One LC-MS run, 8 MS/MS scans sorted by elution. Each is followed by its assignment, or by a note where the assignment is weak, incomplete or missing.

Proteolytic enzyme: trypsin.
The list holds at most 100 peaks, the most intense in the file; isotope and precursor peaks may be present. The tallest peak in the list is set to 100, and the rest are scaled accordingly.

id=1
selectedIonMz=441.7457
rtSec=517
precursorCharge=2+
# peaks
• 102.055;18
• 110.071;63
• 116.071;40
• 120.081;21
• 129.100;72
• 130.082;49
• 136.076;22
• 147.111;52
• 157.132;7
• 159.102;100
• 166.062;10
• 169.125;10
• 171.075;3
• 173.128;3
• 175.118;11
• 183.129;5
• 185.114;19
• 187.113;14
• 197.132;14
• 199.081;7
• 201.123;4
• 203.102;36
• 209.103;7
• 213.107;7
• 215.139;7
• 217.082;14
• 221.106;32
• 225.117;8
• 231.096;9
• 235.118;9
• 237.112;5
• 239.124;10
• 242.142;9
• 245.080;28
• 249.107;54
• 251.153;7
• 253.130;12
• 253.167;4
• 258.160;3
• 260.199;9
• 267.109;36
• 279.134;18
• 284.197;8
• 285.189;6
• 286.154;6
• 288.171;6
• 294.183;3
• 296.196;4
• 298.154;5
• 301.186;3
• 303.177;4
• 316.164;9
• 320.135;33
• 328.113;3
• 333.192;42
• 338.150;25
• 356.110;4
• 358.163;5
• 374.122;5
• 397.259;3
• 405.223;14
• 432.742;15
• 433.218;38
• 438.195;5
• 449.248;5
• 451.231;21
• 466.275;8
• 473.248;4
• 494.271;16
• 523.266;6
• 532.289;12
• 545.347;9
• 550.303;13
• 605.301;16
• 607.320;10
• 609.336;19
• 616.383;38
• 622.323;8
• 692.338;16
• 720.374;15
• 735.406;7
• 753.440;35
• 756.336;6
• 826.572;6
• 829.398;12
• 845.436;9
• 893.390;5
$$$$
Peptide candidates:
- EHALVWK [99%]
Mods: none | Backbone bonds with an ion: 6 of 6 | Measured neutral mass: 881.477 Da
Explained peaks:
  102.055 a1
  110.071 imm H
  147.111 y1
  267.109 b2
  284.197 ALV internal
  316.164 y2-NH3
  320.135 b3-H2O
  333.192 y2
  338.150 b3
  432.742 prec-H2O++
  433.218 b4-H2O
  451.231 b4
  532.289 b5-H2O
  545.347 y4
  550.303 b5
  616.383 y5
  753.440 y6

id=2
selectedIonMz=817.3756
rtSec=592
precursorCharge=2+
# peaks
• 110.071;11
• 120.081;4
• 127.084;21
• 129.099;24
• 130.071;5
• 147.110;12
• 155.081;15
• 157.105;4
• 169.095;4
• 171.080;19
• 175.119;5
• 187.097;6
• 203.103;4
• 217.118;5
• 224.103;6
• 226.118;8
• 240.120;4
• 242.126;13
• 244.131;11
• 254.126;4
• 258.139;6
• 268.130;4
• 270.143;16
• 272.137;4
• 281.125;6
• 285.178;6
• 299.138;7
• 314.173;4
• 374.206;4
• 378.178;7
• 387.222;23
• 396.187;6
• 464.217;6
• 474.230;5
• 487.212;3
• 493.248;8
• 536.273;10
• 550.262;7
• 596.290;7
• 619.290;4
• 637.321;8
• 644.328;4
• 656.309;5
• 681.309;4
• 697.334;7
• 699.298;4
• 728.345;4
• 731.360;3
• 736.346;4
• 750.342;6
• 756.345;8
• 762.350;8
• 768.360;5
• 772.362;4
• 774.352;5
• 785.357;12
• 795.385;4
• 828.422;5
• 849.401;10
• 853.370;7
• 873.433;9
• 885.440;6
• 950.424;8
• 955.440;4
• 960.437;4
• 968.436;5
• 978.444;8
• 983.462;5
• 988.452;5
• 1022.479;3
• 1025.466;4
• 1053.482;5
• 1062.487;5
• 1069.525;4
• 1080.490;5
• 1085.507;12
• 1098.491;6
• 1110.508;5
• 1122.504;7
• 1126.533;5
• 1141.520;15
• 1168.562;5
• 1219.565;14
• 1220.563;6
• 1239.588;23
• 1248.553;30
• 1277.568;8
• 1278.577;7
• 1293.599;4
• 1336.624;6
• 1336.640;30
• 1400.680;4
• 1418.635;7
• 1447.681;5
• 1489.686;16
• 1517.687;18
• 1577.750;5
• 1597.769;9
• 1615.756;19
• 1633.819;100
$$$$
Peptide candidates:
- NAGIHYEPDTPYEK [90%]
Mods: none | Backbone bonds with an ion: 5 of 13 | Measured neutral mass: 1632.737 Da
Explained peaks:
  110.071 imm H
  493.248 b5
  536.273 y4
  637.321 y5
  656.309 b6
  785.357 b7
  849.401 y7
  960.437 y8-H2O
  978.444 y8
  1080.490 b10-H2O
  1098.491 b10
  1141.520 y9

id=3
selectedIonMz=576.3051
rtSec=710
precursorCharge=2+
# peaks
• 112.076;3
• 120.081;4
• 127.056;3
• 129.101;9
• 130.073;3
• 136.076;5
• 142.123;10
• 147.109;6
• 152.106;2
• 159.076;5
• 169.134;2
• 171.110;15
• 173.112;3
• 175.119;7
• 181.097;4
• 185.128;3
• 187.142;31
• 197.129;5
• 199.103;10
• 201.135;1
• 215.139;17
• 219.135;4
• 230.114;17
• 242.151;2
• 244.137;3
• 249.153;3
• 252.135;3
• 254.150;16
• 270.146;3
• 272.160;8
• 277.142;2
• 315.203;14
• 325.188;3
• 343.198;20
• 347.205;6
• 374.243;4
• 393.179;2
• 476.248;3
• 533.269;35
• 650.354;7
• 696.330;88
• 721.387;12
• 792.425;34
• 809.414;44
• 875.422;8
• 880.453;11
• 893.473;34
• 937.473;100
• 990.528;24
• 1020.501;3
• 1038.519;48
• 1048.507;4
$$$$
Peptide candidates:
- ITGAIYGEATR [99%]
Mods: none | Backbone bonds with an ion: 9 of 10 | Measured neutral mass: 1150.596 Da
Explained peaks:
  136.076 imm Y
  159.076 TG internal
  175.119 y1
  185.128 AI internal
  187.142 a2
  197.129 b2-H2O
  215.139 b2
  230.114 TGA internal
  242.151 GAI internal
  254.150 b3-H2O
  272.160 b3
  315.203 a4
  325.188 b4-H2O
  343.198 b4
  347.205 y3
  476.248 y4
  533.269 y5
  696.330 y6
  809.414 y7
  880.453 y8
  937.473 y9
  1038.519 y10

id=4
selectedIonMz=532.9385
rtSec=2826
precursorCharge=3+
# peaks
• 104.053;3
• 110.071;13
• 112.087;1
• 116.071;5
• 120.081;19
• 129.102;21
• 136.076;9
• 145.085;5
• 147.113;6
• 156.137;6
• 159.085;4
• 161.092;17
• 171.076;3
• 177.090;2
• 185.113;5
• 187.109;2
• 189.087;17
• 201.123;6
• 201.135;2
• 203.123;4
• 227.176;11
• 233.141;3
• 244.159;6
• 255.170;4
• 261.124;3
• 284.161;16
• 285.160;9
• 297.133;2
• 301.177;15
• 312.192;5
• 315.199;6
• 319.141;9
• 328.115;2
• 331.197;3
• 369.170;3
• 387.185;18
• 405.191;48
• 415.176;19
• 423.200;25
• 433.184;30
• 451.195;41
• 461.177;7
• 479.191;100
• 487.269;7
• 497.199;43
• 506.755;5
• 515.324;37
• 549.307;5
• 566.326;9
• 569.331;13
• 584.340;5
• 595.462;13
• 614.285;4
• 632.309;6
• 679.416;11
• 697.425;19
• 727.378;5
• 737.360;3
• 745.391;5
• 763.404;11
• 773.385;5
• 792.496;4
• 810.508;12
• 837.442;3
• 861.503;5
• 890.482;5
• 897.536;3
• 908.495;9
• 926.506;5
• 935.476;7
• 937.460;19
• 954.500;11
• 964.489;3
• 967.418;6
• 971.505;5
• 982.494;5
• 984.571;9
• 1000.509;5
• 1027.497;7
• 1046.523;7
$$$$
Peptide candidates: no peptide assigned
Measured neutral mass: 1595.794 Da

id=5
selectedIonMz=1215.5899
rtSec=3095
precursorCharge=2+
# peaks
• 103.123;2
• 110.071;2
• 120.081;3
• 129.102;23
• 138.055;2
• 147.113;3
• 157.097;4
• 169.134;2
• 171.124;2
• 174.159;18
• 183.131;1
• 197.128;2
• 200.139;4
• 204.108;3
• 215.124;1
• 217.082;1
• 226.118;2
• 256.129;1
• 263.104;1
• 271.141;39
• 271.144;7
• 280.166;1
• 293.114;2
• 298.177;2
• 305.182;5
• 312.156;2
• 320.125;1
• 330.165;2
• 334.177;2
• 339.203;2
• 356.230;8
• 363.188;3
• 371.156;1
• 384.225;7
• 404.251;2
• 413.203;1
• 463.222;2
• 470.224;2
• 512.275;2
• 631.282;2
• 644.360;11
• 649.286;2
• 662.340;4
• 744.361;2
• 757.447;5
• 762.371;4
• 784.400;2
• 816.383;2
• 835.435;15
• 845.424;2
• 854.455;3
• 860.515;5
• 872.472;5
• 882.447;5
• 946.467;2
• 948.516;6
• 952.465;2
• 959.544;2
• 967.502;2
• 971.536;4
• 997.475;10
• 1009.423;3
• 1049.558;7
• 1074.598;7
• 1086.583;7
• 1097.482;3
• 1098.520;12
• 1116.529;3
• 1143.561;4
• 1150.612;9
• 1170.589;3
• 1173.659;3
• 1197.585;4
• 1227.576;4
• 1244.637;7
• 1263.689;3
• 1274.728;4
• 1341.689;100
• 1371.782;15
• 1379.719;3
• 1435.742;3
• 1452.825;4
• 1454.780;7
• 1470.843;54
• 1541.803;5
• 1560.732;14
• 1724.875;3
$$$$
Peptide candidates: unknown
Measured neutral mass: 2429.165 Da

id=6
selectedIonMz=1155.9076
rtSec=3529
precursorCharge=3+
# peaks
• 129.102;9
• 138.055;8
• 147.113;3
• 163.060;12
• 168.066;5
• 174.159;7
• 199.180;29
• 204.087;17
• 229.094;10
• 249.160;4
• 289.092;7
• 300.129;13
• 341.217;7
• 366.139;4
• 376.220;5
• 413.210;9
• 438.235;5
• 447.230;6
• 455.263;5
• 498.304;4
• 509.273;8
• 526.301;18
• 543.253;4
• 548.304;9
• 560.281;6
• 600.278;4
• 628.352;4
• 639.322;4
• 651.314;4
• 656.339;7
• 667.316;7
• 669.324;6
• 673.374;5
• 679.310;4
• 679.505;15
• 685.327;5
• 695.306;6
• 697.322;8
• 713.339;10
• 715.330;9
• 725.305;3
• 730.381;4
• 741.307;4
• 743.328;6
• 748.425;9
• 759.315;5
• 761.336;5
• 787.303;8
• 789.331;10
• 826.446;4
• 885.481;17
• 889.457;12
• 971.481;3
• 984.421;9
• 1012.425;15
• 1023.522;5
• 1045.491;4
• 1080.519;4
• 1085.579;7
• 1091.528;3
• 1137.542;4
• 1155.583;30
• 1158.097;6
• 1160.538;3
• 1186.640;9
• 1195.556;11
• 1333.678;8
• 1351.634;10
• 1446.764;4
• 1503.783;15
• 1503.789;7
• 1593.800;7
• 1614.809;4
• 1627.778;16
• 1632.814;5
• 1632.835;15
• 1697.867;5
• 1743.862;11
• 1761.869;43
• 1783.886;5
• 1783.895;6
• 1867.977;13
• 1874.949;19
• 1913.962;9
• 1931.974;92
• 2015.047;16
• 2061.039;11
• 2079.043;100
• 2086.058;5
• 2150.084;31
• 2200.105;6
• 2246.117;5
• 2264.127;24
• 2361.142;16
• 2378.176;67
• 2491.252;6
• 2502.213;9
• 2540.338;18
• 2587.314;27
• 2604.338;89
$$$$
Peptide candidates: unassigned
Measured neutral mass: 3464.701 Da

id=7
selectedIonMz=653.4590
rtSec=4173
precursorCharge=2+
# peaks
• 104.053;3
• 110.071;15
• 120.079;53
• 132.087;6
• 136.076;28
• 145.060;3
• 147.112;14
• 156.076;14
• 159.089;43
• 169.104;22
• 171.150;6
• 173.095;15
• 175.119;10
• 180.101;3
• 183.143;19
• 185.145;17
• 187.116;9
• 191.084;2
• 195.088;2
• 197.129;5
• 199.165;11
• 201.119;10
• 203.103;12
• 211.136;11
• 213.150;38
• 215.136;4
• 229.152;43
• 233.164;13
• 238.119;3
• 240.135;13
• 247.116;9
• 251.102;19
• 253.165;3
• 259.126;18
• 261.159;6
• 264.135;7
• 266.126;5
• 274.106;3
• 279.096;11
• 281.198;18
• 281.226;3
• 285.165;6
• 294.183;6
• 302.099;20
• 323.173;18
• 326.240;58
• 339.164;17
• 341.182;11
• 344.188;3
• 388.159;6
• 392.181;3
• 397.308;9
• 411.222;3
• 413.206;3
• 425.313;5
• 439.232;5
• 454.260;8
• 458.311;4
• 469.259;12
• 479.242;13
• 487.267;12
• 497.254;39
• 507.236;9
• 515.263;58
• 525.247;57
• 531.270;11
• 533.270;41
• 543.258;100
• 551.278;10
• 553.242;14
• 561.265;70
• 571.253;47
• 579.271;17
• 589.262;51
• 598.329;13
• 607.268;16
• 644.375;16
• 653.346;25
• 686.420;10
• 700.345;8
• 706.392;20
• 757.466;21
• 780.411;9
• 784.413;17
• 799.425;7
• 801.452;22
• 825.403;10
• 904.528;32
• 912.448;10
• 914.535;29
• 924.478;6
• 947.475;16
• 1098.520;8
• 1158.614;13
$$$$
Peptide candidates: unknown
Measured neutral mass: 1304.903 Da

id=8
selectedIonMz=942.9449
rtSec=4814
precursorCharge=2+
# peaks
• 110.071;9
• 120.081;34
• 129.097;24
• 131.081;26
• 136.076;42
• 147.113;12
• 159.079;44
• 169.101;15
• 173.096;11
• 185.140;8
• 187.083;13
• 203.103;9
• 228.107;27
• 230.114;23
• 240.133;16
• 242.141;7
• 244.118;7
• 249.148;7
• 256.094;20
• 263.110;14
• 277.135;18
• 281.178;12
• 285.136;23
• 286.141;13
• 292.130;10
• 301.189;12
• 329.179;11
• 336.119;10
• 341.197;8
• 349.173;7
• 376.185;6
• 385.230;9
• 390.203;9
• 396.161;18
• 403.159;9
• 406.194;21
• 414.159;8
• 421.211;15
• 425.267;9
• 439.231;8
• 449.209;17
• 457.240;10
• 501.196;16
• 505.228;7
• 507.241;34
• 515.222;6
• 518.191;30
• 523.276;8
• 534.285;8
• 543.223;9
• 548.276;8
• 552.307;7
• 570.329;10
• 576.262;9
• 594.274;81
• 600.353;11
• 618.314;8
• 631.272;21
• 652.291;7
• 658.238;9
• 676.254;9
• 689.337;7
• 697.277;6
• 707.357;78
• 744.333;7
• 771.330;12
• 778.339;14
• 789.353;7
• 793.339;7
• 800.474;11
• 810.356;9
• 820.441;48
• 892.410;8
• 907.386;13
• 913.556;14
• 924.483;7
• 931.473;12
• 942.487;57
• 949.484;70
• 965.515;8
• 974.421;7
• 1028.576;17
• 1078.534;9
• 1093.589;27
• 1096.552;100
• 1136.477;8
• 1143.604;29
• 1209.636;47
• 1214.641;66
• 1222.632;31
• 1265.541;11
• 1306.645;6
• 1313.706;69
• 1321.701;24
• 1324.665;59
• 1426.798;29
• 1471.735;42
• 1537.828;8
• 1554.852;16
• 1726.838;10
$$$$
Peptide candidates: no confident match
Measured neutral mass: 1883.875 Da
Part of the spectrum fits: TAGVQIVADDLTVTNPLR (2+), giving b3 230.114, b5 457.240, b6 570.329, y9 1028.576, y10 1143.604, y11 1214.641, y12 1313.706, y13 1426.798, y14 1554.852